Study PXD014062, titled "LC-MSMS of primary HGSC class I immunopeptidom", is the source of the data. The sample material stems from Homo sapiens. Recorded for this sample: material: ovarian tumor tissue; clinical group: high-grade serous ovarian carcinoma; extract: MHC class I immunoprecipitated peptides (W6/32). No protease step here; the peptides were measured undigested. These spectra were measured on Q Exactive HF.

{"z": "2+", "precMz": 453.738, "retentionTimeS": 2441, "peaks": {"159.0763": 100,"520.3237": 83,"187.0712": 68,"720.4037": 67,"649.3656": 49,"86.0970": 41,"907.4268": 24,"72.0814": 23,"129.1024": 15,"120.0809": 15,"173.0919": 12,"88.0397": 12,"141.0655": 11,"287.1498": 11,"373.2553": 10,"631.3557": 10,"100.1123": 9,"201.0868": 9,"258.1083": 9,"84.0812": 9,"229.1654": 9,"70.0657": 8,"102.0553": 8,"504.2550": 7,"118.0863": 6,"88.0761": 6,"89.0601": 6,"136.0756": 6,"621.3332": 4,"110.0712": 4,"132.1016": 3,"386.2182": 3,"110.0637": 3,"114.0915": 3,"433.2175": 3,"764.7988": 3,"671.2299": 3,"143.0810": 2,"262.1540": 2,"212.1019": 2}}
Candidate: DAAEFRVV (0.98)
Modified residues: none | Explained intensity: 73% | Cleavages seen: 5 of 7 | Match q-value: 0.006 | Species: Homo sapiens | Measured neutral mass: 905.461 Da | Order taken from the database: D1-A2, R6-V7
Marked peaks:
ion	m/z
V immonium	72.08
a_1	88.04
E immonium	102.06
y_1	118.09
F immonium	120.08
internal AA	143.08
a_2	159.08
internal AE-CO	173.09
b_2	187.07
internal AE	201.09
b_3	258.11
y_3	373.26
internal EFR	433.22
internal AEFR	504.26
y_4	520.32
y_5-H2O	631.36
y_5	649.37
y_6	720.40